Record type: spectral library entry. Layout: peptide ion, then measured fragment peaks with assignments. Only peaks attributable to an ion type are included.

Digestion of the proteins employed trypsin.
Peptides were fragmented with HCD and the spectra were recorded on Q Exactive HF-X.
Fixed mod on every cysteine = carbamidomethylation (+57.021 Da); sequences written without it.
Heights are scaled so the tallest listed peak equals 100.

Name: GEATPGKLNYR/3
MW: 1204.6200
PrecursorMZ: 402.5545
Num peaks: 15
102.057 14 imm. E
136.078 10 imm. Y
145.100 14 int. AT-CO
155.084 11 int. PG
159.079 52 a2
173.095 13 int. AT
175.122 31 y1
187.075 42 b2
375.722 11 y6²⁺
424.249 100 y7²⁺
474.774 11 y8²⁺
501.286 17 y9-H2O²⁺
565.318 23 y4
750.440 22 y6
847.493 19 y7
Conf.: 0.99

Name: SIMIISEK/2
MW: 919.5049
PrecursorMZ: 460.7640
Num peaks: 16
104.055 7 imm. M
129.104 5 y1-H2O
130.088 3 y1-NH3
147.115 8 y1
173.131 100 a2
201.126 26 b2
217.140 12 int. IM-CO
245.135 11 int. IM
258.148 4 y2-H2O
276.160 4 y2
332.169 4 b3
358.220 3 int. IMI
363.192 22 y3
476.278 20 y4
589.364 14 y5
720.406 45 y6
Conf.: 0.90

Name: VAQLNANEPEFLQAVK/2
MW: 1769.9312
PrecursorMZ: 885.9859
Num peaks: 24
101.073 46 imm. Q
143.120 15 a2
147.115 18 y1
171.115 26 b2
200.106 17 int. AQ
214.158 10 int. QL-CO
228.138 10 int. LN
242.154 15 int. QL
246.185 10 y2
299.176 100 b3
313.192 11 int. AQL
317.223 18 y3
445.283 17 y4
509.280 16 b5-NH3
558.370 10 y5
580.319 9 b6-NH3
597.345 11 b6
705.442 9 y6
931.537 77 y8
1060.584 18 y9
1174.627 34 y10
1245.667 25 y11
1359.711 40 y12
1472.793 14 y13
Conf.: 0.99

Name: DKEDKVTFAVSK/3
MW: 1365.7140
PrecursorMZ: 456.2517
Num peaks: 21
120.083 20 imm. F
129.104 100 y1-H2O
130.089 20 y1-NH3
143.120 56 int. AV-CO
147.115 28 y1
171.115 12 int. AV
216.138 10 a2
226.122 19 b2-H2O
234.148 39 y2
244.133 14 b2
320.166 13 int. TFA
333.219 13 y3
373.176 10 b3
404.257 25 y4
450.580 8 precursor-NH3³⁺
488.204 10 b4
551.327 25 y5
553.305 16 y10-H2O²⁺
616.299 14 b5
652.376 37 y6
751.446 8 y7
Conf.: 0.99

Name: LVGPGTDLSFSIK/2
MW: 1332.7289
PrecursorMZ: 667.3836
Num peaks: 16
129.104 28 y1-H2O
147.115 26 y1
185.168 100 a2
212.106 25 int. GPG
213.163 33 b2
311.176 17 int. VGPG
523.787 15 y10-H2O²⁺
532.792 60 y10²⁺
552.296 30 y11-H2O²⁺
561.303 44 y11²⁺
581.337 16 y5
694.424 16 y6
809.452 23 y7
967.523 35 y9
1064.577 17 y10
1121.599 63 y11
Conf.: 0.99